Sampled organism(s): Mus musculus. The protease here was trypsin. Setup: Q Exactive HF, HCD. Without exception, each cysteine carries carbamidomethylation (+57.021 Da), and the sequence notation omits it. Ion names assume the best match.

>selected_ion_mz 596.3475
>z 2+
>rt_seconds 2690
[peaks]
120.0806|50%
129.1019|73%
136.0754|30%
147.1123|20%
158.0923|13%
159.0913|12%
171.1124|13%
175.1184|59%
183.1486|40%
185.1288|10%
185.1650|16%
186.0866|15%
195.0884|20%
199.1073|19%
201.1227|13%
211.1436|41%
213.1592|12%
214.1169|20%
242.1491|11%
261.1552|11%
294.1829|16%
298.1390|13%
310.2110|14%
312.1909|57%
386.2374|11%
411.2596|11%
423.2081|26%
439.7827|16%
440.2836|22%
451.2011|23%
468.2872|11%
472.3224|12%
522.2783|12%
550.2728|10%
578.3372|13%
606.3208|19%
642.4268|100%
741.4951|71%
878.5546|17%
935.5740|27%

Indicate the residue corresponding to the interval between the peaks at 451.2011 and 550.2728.
The residue matching the gap of 99.0717 is valine (V), residue mass 99.0684.

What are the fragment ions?
  175.1184 y_1 +R
  472.3224 y_4 +ALL
  642.4268 y_6 +GL
  741.4951 y_7 +V
  878.5546 y_8 +H
  439.7827 y_8^2
  935.5740 y_9 +G
  468.2872 y_9^2
  451.2011 b_5
  550.2728 b_6 +V
  158.0923 y_1-17
  423.2081 a_5
  522.2783 a_6
  242.1491 internal-GLA

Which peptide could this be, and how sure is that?
AGQGHVGLALLR
P(correct): 99%

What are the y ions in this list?
y1, y4, y6, y7, y8 and y9.

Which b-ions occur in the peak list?
b5 and b6.

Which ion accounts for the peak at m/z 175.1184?
m/z 175.1184 is identified as y_1, representing the last residue (R), charge 1+.

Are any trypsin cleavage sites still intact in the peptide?
Zero.